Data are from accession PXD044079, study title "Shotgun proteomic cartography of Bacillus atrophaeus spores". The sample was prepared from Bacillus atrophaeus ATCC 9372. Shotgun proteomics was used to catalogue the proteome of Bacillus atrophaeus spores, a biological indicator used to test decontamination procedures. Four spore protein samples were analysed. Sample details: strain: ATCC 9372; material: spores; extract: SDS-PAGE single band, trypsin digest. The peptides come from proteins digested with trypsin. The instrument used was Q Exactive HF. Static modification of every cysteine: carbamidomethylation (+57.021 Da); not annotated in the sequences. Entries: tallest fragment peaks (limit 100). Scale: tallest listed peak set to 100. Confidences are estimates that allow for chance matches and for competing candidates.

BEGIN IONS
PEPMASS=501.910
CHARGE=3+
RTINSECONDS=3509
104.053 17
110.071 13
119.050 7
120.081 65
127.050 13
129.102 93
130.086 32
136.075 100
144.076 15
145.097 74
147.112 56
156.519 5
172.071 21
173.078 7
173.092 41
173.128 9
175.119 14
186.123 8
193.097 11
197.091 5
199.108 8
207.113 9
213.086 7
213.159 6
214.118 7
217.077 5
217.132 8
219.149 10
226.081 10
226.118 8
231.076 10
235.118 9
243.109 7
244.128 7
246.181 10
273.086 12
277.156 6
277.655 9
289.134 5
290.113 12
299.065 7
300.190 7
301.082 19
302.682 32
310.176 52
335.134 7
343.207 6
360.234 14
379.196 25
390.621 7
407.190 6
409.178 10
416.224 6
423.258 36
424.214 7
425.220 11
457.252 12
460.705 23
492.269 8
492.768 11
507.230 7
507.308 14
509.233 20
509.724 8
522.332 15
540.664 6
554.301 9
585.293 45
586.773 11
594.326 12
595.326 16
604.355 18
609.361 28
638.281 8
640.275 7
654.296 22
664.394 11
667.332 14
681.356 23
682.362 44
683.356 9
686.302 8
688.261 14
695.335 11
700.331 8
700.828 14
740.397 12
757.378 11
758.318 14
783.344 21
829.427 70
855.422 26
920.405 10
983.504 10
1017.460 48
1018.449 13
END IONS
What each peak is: immonium M 104.053; y1-H2O 129.102; y1-NH3 130.086; immonium Y 136.075; a2 144.076; y1 147.112; b2 172.071; internal SVL 300.190; y2 310.176; b3 335.134; y3 423.258; y8++ 492.269; y4 522.332; y10++ 585.293; y5 609.361; y12++ 695.335; y6 740.397; y7 855.422; y8 983.504
Candidate peptides:
1. NGYGEKDMSVLYK (secure)
Modifications: none
Theoretical neutral mass: 1502.7075 Da
Intensity explained: 34%
Bonds covered: 11 of 12
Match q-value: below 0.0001
Source protein: 3-hydroxyisobutyrate dehydrogenase (BATR1942_02815, A0ABM5LUM6)
Order not fixed by the main ion series: G4-E5
Probable second peptide in the scan: VNQFPHEFSGGMR (3+), giving y1 175.119; b2 214.118; y5 507.230; y6 654.296; y7 783.344; y8 920.405; y9 1017.460